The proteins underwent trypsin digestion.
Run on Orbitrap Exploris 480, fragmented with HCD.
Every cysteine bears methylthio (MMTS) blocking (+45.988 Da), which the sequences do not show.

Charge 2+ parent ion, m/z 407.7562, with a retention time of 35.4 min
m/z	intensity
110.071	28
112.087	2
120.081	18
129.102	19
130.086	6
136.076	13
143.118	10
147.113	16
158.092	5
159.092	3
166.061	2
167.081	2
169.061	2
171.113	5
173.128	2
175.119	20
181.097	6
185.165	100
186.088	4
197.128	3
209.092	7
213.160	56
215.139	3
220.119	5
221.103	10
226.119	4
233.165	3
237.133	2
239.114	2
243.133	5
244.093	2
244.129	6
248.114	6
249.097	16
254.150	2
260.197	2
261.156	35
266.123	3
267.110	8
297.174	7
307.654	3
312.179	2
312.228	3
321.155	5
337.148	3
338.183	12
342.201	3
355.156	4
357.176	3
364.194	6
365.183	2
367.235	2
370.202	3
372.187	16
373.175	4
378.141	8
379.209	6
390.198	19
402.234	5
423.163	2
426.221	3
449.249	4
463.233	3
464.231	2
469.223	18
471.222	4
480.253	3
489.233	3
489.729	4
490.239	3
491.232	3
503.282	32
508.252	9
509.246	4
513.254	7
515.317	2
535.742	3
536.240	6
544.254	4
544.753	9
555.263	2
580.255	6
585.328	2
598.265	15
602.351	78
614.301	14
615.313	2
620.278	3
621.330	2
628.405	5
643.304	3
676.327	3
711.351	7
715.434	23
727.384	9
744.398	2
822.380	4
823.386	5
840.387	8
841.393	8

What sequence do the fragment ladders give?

Neutral precursor mass: 813.498 Da, from m/z 407.7562 at charge 2+.

From the C-terminus, the y series, with water plus one proton (19.018) as its origin:
y1 147.113: +128.095 = K
y2 261.156: +114.043 = N
y3 390.198: +129.042 = E
y4 503.282: +113.084 = L/I
y5 602.351: +99.069 = V
y6 715.434: +113.083 = L/I
The last y ion falls 99.07 short of MH+, which corresponds to V

b ions, from the N-terminus, starting at a proton (1.007):
b2 213.160: +212.153 = possibly L/I + V (order not shown)
b3 312.228: +99.068 = V

The peptide assignment is VLVIENK, for which the calculated mass is 813.496 Da. The steps do not tell L from I, so the letters chosen there are not shown by the ladders.

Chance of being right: 99%
Fragment matches: 147.113 [y1], 261.156 [y2], 390.198 [y3], 503.282 [y4], 602.351 [y5], 715.434 [y6], 213.160 [b2], 312.228 [b3], 129.102 [y1-H2O], 130.086 [y1-NH3], 244.129 [y2-NH3], 372.187 [y3-H2O], 373.175 [y3-NH3], 585.328 [y5-NH3], 185.165 [a2], 215.139 [int(IE-CO)], 243.133 [int(IE)], 244.093 [int(EN)], 342.201 [int(VIE)], 357.176 [int(IEN)]
Apparently also in the isolation window: LQHEIEMYR, charge 3, m/z 406.87; its peaks: 175.119 [y1], 338.183 [y2], 379.209 [b3], 469.223 [y3], 508.252 [b4], 598.265 [y4], 711.351 [y5], 840.387 [y6]